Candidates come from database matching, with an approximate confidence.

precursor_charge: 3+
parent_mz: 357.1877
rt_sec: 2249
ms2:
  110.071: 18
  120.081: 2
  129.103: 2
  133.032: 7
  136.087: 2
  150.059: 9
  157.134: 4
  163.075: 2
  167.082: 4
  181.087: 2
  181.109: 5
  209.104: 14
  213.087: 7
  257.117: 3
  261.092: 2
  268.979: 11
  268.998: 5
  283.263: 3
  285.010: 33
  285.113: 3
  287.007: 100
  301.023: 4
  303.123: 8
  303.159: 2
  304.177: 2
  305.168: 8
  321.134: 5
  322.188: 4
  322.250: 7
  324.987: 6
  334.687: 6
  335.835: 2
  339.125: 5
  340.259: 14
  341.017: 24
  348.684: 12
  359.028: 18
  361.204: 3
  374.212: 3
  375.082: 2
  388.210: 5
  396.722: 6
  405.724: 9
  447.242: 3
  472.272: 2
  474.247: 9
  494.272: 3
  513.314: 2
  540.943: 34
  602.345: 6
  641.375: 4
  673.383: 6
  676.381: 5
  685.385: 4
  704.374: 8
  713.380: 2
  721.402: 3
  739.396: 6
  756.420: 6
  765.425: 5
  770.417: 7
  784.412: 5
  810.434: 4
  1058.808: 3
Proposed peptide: KLHDINAQM, fairly confident
Modifications: none
Molecular formula: C45H76N14O14S
Explained intensity: 11%
From protein: AP-2 complex subunit beta (AP2B1, P63010)
Location: 147-155
Species: Homo sapiens
Measured neutral mass: 1068.541 Da
Order taken from the database: K1-D4, I5-N6
Assigned peaks:
* 110.071 = Imm-H
* 150.059 = y1
* 261.092 = y2-NH3
* 361.204 = b6++
* 388.210 = b7-NH3++
* 396.722 = b7++
* 494.272 = b4
* 704.374 = b6-NH3
* 721.402 = b6

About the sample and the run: The sample material stems from Homo sapiens. Sample conditions: material: primary tumor tissue (rectum); clinical group: rectum adenocarcinoma; extract: HLA class I peptides (W6/32 immunoprecipitation). Enzyme: none (no digestion step). Instrument | Orbitrap Ascend.